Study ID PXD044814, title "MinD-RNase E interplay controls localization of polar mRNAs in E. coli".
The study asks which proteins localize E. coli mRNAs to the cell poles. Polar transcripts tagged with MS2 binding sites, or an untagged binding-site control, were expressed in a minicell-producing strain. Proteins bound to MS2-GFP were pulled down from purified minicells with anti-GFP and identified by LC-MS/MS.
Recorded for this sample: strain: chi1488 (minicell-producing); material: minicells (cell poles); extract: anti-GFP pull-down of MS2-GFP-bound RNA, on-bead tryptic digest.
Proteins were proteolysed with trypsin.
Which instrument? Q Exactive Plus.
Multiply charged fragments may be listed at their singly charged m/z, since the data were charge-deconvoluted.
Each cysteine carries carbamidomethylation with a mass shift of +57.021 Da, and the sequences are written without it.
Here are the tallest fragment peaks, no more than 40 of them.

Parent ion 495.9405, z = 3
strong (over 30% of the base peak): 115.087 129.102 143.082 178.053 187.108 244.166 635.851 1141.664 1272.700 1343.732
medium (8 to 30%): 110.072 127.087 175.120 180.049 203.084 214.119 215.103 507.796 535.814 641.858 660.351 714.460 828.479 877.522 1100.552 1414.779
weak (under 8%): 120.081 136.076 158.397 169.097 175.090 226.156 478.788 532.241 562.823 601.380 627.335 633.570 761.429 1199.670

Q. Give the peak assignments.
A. 244.166 = y2 +PK; 828.479 = y7; 478.788 = y8^2+ +K; 535.814 = y9^2+ +N; 1141.664 = y10 +A; 1272.700 = y11 +M; 1343.732 = y12 +A; 1414.779 = y13 +A; 143.082 = b2 +AA; 214.119 = b3 +A; 129.102 = y1-H2O; 226.156 = y2-H2O; 562.823 = y10-NH3^2+; 115.087 = a2; 175.090 = internal-AM-CO; 203.084 = internal-AM

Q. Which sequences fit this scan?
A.
1. AAAMANKELQTIPK - confident, 99%

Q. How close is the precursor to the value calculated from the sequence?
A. A theoretical m/z of 495.9413 puts the error at -1.6 ppm.

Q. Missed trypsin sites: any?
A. 1 missed: after K7.

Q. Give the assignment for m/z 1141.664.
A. The signal at m/z 1141.664 corresponds to y10, namely the last 10 residues (ANKELQTIPK), charge 1+.